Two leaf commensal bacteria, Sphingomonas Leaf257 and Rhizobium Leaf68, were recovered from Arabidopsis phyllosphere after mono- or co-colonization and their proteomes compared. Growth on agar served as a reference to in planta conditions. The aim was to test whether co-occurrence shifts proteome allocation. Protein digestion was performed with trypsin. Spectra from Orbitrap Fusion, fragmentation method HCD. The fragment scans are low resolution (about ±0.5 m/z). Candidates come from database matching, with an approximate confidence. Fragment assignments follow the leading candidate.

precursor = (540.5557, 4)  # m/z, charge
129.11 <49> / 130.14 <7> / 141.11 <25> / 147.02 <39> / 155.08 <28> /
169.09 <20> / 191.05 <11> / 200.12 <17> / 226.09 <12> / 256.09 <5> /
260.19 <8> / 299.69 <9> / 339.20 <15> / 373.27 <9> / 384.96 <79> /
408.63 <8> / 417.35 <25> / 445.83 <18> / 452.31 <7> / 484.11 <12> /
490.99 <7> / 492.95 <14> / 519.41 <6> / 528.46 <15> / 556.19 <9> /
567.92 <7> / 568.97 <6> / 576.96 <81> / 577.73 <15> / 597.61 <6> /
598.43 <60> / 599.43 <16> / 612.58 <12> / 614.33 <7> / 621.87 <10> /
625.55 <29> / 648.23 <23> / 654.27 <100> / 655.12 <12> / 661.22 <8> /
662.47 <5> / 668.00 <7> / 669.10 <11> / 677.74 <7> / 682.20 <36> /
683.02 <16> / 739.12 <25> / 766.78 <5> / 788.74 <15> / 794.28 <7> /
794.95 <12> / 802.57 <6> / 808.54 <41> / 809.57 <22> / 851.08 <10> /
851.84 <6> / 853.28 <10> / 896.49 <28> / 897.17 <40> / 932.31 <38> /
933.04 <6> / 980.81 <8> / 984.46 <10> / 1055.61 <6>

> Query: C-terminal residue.
K, that is, lysine.

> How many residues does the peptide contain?
Residue count: 20.

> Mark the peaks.
  147.02 y_1
  260.19 y_2
  373.27 y_3
  598.43 y_5
  299.69 y_5(2+)
  808.54 y_7
  682.20 y_11(2+)
  739.12 y_12(2+)
  788.74 y_13(2+)
  853.28 y_14(2+)
  896.49 y_15(2+)
  932.31 y_16(2+)
  621.87 y_16(3+)
  980.81 y_17(2+)
  654.27 y_17(3+)
  677.74 y_18(3+)
  129.11 b_2
  200.12 b_3
  599.43 y_5+i
  809.57 y_7+i

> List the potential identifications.
AGAPASEVLHRFDPLPQLLK (confident)

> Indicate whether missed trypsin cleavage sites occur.
No cut occurred after R11, so the count is 1.

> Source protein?
Phosphoglucosamine mutase (glmM, A0A147J971, Sphingomonas sanguinis), residues 356 to 375; it is shared, with other genes numbering 1.

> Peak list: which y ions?
y1, y2, y3, y5, y7, y11, y12, y13, y14, y15, y16, y17 and y18.

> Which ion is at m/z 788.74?
The peak at m/z 788.74 is the ion y_13(2+), which here means the last 13 residues (VLHRFDPLPQLLK), charge 2+.